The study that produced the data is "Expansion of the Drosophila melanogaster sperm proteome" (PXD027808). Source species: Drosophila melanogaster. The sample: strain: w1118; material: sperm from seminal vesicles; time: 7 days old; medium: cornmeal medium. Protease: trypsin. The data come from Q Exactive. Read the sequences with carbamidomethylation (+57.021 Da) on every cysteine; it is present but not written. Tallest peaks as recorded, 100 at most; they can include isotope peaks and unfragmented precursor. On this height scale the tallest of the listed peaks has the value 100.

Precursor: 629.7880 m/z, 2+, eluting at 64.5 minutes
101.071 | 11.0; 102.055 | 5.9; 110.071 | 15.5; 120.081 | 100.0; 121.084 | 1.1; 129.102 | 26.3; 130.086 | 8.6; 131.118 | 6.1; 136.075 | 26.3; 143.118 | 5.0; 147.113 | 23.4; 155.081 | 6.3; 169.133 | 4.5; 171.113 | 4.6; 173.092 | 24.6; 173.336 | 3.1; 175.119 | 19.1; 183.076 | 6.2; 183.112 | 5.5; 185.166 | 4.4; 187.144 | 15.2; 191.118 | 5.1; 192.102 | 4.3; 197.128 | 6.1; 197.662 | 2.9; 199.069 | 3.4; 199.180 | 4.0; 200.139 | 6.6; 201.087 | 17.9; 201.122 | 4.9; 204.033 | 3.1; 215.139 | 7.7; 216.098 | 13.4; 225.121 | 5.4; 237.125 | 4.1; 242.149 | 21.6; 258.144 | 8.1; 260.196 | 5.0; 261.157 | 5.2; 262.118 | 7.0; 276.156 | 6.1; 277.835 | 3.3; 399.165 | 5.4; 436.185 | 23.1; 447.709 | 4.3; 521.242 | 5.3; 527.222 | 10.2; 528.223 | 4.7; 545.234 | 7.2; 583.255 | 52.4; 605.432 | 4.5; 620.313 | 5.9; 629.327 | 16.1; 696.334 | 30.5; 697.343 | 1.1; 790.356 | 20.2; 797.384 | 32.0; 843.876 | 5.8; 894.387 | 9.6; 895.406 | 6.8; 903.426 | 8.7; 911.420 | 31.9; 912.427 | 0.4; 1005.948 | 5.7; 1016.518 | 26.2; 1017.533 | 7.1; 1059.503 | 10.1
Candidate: EAFNTLFCEK - good, 90%
Calculated monoisotopic mass: 1257.5700 Da; Precursor mass error: -6.8 ppm; Bond coverage: 8 of 9; Source protein: Uncharacterized protein (NEST:bs08h12, Q8IPV8); Protein positions: 188-197; Order not shown by the fragments: E1-A2
Annotated peaks:
147.11,y1
276.16,y2
436.19,y3
583.26,y4
696.33,y5
797.38,y6
911.42,y7
201.09,b2
129.10,y1-H2O
130.09,y1-NH3
258.14,y2-H2O
447.71,y7-NH3++
521.24,y8-NH3++
183.08,b2-H2O
545.23,b5-H2O
102.06,a1
173.09,a2
187.14,internal-TL-CO
197.13,internal-TL-H2O
215.14,internal-TL
216.10,internal-NT
262.12,internal-FN
120.08,Imm-F
121.08,Imm-F isotope
697.34,y5 isotope
912.43,y7 isotope